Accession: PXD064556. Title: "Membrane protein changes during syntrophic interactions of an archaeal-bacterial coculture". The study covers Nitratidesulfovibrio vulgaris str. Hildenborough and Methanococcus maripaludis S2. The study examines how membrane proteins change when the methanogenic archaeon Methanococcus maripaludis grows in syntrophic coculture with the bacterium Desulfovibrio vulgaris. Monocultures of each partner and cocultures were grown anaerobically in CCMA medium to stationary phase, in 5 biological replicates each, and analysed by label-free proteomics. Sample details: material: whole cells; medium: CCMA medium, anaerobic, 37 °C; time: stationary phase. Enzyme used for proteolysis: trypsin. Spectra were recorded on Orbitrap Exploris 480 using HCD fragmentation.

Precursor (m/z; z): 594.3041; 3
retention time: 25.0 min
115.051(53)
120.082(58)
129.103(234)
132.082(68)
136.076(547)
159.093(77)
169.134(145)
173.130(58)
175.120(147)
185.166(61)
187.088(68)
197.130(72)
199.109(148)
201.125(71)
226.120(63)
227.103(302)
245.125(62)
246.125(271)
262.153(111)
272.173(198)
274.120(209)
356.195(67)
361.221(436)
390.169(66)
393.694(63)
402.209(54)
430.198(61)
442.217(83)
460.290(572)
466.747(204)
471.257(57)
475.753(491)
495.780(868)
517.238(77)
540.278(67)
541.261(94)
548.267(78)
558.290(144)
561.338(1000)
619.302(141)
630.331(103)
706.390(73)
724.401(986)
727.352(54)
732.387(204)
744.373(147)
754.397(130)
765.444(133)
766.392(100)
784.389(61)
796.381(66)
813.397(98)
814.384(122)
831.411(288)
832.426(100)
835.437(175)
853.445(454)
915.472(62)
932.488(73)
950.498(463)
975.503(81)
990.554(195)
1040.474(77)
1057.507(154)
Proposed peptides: {"SWKDLNSPEYTVVSR": "confident"}
Modified residues: none
Elemental formula: C79H121N21O26
Theoretical neutral mass: 1779.8792 Da
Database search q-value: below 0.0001
Protein: Amino acid ABC transporter, periplasmic amino acid-binding protein (DVU_0966, Q72DG3)
Observed mass: 1779.890 Da
Identified fragments: y5 = 561.338, y6 = 724.401, y4 = 460.290, imm. Y = 136.076, y8^2+ = 475.753, y8 = 950.498, y7 = 853.445, y3 = 361.221, int PE = 227.103, b7 = 831.411, a2 = 246.125, b2 = 274.120, y8-H2O^2+ = 466.747, y7-H2O = 835.437, b9 = 1057.507, int PE-CO = 199.109, b6 = 744.373, y1 = 175.120, y13^2+ = 754.397, b7-NH3 = 814.384, y2 = 262.153, b5 = 630.331, b7-H2O = 813.397, b4 = 517.238, b9-NH3 = 1040.474, imm. W = 159.093, y6-H2O = 706.390, y8-H2O = 932.488, int TV = 201.125, int PEY = 390.169, y2-NH3 = 245.125, int DLNS = 430.198, int TV-CO = 173.130, int KDLN = 471.257